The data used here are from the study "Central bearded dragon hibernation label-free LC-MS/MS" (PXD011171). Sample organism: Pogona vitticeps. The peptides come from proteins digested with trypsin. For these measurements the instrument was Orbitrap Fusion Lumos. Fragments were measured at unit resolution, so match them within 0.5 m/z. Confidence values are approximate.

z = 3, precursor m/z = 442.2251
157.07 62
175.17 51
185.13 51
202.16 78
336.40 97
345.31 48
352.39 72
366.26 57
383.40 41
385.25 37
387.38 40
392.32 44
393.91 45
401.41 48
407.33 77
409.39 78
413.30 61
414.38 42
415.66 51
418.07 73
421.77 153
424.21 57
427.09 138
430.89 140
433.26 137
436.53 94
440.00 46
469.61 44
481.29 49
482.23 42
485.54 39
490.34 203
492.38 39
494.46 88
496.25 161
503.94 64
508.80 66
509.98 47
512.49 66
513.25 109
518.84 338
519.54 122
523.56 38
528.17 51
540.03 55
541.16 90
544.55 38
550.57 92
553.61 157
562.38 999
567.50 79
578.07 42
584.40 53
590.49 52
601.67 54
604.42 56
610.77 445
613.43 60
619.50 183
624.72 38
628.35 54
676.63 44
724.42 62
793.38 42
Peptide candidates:
1) SNSGVRLDSYAR	firm
Precursor error: +0.3 ppm
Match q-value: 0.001
Protein match: Phosphorylase b kinase regulatory subunit (PHKA1, A0ABM5EWK5)
Residues: 5-16
Organism: Pogona vitticeps
Assignments: y10²⁺ at 562.38, y9²⁺ at 518.84, y8²⁺ at 490.34, y11²⁺ at 619.50, y4 at 496.25, y10-H2O²⁺ at 553.61, precursor-H2O³⁺ at 436.53, y3 at 409.39, b2 at 202.16, y6 at 724.42, y1 at 175.17